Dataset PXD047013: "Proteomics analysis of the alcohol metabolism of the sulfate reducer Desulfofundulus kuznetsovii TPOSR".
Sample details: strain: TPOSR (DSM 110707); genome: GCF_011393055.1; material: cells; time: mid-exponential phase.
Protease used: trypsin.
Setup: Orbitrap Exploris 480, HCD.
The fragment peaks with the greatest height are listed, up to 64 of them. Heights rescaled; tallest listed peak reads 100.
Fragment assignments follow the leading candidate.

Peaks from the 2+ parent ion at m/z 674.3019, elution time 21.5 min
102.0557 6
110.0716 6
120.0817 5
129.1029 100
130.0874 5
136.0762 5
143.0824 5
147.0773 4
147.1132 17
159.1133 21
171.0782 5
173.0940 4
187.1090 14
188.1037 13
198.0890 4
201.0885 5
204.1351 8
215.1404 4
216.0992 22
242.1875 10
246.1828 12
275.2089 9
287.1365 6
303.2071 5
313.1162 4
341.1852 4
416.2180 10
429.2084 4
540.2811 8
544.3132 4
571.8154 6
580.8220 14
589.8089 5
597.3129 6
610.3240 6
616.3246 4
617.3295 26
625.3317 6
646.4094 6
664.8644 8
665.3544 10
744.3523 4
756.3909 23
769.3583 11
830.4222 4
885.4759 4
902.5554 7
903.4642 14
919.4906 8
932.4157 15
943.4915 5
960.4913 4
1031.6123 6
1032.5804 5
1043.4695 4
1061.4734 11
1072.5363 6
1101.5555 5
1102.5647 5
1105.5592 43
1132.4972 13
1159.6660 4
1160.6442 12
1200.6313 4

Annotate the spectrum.
129.1029 -> y1-H2O; 216.0992 -> b2; 147.1132 -> y1; 932.4157 -> y8; 187.1090 -> y2-NH3; 1132.4972 -> y10; 188.1037 -> a2; 769.3583 -> y7; 1061.4734 -> y9; 204.1351 -> y2; 597.3129 -> y5; 287.1365 -> b3; 102.0557 -> E immonium; 130.0874 -> y1-NH3; 303.2071 -> y3; 136.0762 -> Y immonium; 1043.4695 -> y9-H2O; 198.0890 -> b2-H2O

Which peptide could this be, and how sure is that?
1. NTAEYGDYMVGK (prob. 99%)

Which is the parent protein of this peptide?
Ketol-acid reductoisomerase (NADP(+)) (ilvC, A0A6N7IMV0, Desulfofundulus thermobenzoicus), residues 253 to 264; the same sequence is also encoded elsewhere (other genes: 1).

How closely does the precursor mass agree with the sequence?
Computed m/z 674.2979, giving +5.9 ppm error.

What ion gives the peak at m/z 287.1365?
What appears at m/z 287.1365 is b3, namely the first 3 residues (NTA), charge 1+.

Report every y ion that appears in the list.
y1, y2, y3, y5, y7, y8, y9 and y10.